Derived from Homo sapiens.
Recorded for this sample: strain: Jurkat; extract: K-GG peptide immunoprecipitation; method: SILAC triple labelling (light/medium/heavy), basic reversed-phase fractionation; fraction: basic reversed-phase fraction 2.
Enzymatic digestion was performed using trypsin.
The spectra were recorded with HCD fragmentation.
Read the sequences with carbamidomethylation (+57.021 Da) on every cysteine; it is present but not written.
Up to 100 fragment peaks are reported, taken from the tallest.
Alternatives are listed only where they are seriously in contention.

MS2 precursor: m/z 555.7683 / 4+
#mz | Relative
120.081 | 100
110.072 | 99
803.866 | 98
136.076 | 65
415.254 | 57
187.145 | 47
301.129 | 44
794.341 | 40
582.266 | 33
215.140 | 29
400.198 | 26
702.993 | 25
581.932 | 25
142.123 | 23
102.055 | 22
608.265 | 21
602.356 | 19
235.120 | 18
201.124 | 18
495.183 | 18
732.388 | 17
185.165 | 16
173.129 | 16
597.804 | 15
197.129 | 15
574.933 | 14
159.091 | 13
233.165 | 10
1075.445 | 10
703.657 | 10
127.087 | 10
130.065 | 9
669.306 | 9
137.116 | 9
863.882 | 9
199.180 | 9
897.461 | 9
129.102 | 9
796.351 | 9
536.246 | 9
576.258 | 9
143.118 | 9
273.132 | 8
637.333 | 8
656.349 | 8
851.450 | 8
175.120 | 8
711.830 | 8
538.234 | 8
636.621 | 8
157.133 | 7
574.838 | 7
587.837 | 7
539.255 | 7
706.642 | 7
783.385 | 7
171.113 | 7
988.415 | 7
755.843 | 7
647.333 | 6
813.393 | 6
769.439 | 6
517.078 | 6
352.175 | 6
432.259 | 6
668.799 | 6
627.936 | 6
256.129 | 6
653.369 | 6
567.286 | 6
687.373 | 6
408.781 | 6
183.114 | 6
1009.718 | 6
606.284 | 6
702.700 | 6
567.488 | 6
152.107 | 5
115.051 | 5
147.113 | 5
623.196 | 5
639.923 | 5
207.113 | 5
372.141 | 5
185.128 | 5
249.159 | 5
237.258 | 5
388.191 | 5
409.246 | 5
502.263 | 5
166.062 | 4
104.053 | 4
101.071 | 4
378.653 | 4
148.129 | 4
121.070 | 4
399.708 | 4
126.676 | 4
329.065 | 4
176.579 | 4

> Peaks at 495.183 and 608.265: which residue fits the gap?
The match is leucine or isoleucine (L/I): gap 113.082, residue mass 113.084.

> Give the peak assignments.
110.072 imm H, 136.076 imm Y, 159.091 imm W, 173.129 int TV-CO, 175.120 y_1+, 183.114 int TV-H2O, 187.145 a_2+, 197.129 b_2-H2O+, 201.124 int TV, 215.140 b_2+, 235.120 int HP, 256.129 int PSA, 273.132 int YH-CO, 301.129 int YH, 399.708 b_7++, 400.198 int VYH, 495.183 y_3+, 536.246 y_13+++, 538.234 y_8++, 581.932 y_14+++, 582.266 y_14+++ 13C, 608.265 y_4+, 669.306 y_16+++, 702.993 y_17+++, 711.830 y_11++, 794.341 y_5+, 803.866 y_13++, 851.450 b_8-H2O+, 863.882 y_14-NH3++, 988.415 y_7+, 1075.445 y_8+

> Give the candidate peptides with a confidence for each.
LTVYHPSAYLSGHWLCCR, probability 99%

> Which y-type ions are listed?
y1, y3, y4, y5, y7, y8, y11, y13, y14, y16 and y17.

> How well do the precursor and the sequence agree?
The expected m/z is 555.7674, making the error +1.6 ppm.

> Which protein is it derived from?
Ras GTPase-activating protein 3 (RASA3, Q14644), residues 683 to 700.